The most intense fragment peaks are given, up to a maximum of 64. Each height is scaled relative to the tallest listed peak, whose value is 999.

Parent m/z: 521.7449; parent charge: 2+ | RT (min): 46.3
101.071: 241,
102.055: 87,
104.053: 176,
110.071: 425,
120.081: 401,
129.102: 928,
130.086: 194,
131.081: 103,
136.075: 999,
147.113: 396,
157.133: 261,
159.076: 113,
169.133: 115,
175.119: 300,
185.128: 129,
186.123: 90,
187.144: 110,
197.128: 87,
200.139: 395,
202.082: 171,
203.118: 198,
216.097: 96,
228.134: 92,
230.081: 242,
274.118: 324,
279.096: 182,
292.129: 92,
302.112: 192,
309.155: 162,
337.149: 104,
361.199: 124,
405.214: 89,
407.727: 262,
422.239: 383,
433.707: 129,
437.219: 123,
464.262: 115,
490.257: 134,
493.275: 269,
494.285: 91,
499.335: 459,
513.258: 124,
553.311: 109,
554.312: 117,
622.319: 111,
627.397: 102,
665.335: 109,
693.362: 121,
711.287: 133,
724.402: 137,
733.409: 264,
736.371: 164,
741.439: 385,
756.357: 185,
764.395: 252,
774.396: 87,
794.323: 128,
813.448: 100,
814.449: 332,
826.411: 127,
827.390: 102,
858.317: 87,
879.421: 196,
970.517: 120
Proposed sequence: YDAATSTWK
How sure: confident
Calculated mass: 1041.4767 Da
Precursor mass error: -1.4 ppm
Backbone bonds with an ion: 5 of 8
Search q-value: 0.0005
Stretches of unproven order: T5-W8
Annotated peaks: 136.075 (immonium Y), 129.102 (y1-18), 147.113 (y1), 764.395 (y7), 879.421 (y8), 130.086 (y1-17), 279.096 (b2), 693.362 (y6), 622.319 (y5)

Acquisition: The proteins were cleaved with trypsin. Acquisition: HCD on Orbitrap Exploris 480.